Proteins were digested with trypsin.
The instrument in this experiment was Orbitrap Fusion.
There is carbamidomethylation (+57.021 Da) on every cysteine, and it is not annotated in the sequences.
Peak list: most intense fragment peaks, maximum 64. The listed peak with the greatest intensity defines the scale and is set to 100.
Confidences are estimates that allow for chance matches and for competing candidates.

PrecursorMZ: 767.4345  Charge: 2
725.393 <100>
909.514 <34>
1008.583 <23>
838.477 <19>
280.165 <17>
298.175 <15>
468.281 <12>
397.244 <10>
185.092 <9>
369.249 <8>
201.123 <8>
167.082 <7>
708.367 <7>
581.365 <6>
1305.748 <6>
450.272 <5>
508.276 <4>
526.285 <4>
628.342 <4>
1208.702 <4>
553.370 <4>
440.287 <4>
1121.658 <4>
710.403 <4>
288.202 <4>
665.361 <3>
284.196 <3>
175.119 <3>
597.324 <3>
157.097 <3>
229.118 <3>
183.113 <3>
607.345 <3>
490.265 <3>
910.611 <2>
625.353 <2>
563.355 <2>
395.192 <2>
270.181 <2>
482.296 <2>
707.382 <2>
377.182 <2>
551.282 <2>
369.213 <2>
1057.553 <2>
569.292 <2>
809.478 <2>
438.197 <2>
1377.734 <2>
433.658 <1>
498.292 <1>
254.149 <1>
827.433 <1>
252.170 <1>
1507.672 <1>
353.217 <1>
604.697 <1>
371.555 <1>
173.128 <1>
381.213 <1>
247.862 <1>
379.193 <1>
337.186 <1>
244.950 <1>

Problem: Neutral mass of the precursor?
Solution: 1532.854 Da, from (m/z − 1.00728) × 2.

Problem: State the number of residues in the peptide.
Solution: Length: 14 residues.

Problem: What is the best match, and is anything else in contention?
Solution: EVPSLVALPPNELR (99%)

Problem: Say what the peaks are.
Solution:
mz,ion
175.119,y1 +R
288.202,y2 +L
628.342,y5 +PNE
725.393,y6 +P
838.477,y7 +L
909.514,y8 +A
1008.583,y9 +V
1121.658,y10 +L
1208.702,y11 +S
1305.748,y12 +P
229.118,b2 +EV
526.285,b5 +PSL
625.353,b6 +V
809.478,b8 +AL
707.382,y6-H2O
708.367,y6-NH3
395.192,b4-H2O
508.276,b5-H2O
607.345,b6-H2O
201.123,a2
298.175,a3
498.292,a5
157.097,internal PS-CO
167.082,internal PS-H2O
185.092,internal PS
284.196,internal LVA
397.244,internal VPSL
438.197,internal PPNE
468.281,internal PSLVA
551.282,internal PPNEL
581.365,internal PSLVAL